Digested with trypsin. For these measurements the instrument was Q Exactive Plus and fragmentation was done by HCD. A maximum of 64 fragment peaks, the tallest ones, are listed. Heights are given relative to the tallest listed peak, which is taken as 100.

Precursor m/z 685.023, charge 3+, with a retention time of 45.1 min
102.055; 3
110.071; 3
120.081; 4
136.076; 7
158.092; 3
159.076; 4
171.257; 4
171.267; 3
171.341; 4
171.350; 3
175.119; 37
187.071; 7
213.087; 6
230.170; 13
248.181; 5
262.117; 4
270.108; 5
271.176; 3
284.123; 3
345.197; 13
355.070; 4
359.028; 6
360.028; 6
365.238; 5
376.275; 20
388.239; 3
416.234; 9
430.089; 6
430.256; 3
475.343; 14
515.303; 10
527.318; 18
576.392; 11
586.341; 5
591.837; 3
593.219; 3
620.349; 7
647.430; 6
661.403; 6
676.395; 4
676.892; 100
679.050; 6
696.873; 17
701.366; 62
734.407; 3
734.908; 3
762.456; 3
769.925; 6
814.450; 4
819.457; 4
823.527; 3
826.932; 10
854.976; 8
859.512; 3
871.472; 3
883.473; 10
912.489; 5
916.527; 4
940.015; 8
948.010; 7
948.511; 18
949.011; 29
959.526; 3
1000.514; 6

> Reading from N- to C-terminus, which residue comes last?
That is lysine (K).

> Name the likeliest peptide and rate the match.
* DAENYLFNVAGPDATVK[TMT6plex] (99%)

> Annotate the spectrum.
102.055	immonium E
120.081	immonium F
136.076	immonium Y
159.076	a2
187.071	b2
230.170	cleaved tag
376.275	y1
430.256	y6++
475.343	y2
576.392	y3
591.837	y10-H2O++
593.219	b5
647.430	y4
762.456	y5
859.512	y6
916.527	y7

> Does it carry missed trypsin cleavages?
None.

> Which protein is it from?
Protein HflK (hflK, A0A6P1ZMT4), residues 149 to 165.

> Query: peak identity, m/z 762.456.
It is y5 at m/z 762.456: the last 5 residues (DATVK), charge 1+.